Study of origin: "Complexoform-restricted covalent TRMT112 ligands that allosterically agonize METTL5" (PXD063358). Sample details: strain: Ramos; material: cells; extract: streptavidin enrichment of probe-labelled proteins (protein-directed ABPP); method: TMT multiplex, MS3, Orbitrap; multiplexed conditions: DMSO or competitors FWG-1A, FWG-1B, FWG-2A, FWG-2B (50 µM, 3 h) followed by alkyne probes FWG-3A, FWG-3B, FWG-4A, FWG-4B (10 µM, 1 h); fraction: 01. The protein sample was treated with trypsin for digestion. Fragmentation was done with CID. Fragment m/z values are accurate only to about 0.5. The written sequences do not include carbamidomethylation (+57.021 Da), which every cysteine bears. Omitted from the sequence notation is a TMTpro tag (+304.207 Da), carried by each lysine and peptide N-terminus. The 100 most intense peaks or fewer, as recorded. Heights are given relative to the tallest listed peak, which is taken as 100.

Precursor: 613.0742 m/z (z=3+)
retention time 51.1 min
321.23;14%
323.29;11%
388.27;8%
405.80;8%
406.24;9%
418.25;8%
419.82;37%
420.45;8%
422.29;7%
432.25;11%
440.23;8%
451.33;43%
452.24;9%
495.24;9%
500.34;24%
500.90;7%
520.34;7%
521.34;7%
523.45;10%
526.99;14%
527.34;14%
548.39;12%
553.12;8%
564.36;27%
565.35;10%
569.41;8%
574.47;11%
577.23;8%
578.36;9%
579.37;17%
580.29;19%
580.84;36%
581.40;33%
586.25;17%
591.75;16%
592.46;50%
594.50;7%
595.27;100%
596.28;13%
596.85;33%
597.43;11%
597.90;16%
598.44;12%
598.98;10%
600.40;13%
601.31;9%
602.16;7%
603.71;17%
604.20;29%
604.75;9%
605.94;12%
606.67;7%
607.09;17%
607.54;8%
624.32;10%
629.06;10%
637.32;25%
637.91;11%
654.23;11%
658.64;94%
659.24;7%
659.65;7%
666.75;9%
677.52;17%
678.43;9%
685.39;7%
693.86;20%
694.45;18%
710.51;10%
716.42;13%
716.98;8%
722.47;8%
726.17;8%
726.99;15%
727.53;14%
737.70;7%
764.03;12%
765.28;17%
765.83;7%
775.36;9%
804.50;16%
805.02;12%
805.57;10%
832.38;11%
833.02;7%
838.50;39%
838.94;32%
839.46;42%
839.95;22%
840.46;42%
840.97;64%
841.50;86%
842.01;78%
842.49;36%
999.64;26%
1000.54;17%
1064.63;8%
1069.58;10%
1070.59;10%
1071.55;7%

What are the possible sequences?
TKPPQLLK, 99%

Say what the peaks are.
406.24 -> b1, 419.82 -> b2^2, 451.33 -> y1, 452.24 -> y1 13C, 500.34 -> y6^2, 564.36 -> y2, 565.35 -> y2 13C, 580.84 -> b5^2, 637.32 -> b6^2, 677.52 -> y3, 678.43 -> y3 13C, 693.86 -> b7^2, 716.42 -> y7^2, 838.50 -> b2, 999.64 -> y6, 1000.54 -> y6 13C

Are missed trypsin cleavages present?
The peptide contains none.